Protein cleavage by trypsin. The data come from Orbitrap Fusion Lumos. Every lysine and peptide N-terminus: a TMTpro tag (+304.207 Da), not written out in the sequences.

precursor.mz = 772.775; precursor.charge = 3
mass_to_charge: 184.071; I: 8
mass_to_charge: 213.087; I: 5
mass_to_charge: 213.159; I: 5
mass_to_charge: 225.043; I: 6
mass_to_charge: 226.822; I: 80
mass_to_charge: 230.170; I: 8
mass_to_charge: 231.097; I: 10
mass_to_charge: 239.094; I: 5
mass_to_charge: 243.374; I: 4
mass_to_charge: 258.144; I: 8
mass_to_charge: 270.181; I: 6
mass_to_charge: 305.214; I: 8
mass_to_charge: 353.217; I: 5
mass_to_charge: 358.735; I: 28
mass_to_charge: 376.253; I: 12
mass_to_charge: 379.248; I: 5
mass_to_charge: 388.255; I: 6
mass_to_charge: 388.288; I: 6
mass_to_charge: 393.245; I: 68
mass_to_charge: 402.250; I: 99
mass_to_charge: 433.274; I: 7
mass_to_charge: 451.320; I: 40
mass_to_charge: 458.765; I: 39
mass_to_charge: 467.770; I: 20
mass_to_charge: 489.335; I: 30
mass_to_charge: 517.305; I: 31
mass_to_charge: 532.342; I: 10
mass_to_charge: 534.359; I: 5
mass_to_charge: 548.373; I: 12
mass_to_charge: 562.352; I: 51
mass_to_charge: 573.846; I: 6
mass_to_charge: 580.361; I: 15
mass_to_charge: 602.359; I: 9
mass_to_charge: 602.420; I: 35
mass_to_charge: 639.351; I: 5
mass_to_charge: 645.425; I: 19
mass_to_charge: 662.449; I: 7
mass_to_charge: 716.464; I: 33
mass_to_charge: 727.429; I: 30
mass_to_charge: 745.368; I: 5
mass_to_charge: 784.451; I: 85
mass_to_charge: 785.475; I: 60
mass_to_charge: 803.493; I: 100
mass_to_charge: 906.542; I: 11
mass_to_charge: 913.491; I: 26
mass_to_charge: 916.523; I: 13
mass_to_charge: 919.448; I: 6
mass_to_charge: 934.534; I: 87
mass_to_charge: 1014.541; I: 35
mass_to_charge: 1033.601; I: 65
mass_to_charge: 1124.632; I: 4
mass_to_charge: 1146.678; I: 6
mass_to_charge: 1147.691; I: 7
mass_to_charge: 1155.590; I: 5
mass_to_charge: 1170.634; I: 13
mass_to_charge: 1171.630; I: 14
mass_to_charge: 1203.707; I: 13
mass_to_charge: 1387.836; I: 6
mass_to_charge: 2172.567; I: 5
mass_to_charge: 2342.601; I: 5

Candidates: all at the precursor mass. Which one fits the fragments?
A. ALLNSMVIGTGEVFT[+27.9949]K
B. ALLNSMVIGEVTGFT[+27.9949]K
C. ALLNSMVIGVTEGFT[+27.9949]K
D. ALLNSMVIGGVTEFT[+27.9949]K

ALLNSMVIGVTEGFT[+27.9949]K (C).

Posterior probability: 0.90
Marked peaks: 803.493 b5, 934.534 b6, 784.451 y4, 1033.601 b7, 785.475 b5-H2O, 562.352 y2-H2O, 451.320 y1, 1014.541 y6, 602.420 b3, 716.464 b4, 727.429 y3, 489.335 b2, 913.491 y5, 580.361 y2, 1171.630 y8 iso1, 1170.634 y8, 1203.707 b9, 916.523 b6-H2O, 376.253 b1, 906.542 a6, 231.097 TE internal, 305.214 tag ion, 258.144 GVT internal, 1147.691 b8 iso1, 1146.678 b8, 270.181 VIG internal, 213.087 TE-H2O internal, 213.159 VI internal